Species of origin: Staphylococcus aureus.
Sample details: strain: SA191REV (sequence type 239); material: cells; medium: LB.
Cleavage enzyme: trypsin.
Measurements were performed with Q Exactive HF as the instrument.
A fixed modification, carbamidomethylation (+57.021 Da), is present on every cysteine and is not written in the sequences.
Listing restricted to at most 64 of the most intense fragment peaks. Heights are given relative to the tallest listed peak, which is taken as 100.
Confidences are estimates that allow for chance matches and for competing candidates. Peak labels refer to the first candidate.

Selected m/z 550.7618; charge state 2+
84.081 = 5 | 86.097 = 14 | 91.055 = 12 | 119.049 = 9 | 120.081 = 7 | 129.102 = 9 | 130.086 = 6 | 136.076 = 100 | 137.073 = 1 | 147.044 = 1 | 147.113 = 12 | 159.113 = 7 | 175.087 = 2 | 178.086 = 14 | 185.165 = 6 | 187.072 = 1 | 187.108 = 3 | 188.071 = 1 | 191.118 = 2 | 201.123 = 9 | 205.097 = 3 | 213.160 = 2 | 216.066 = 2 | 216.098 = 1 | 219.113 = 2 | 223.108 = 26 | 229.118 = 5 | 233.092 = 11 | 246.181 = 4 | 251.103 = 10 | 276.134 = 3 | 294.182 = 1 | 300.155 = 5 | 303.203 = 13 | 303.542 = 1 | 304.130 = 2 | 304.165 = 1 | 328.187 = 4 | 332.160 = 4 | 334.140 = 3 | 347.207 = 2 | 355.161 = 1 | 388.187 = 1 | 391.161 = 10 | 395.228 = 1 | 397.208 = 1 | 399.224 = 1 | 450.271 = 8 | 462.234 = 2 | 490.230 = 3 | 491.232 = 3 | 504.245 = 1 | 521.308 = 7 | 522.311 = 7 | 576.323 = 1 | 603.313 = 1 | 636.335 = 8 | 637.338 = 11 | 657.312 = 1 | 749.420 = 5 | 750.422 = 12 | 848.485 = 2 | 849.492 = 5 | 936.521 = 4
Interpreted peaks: 147.113 is y1 +K | 294.182 is y2 +F | 395.228 is y3 +T | 657.312 is y5 +MM | 229.118 is b2 +DL | 129.102 is y1-18 | 130.086 is y1-17 | 201.123 is a2 | 84.081 is K-17 immonium | 86.097 is L/I immonium | 120.081 is F immonium
Leading candidate: DLSQMMTFK (90%)
Backbone bonds with an ion: 5 of 8
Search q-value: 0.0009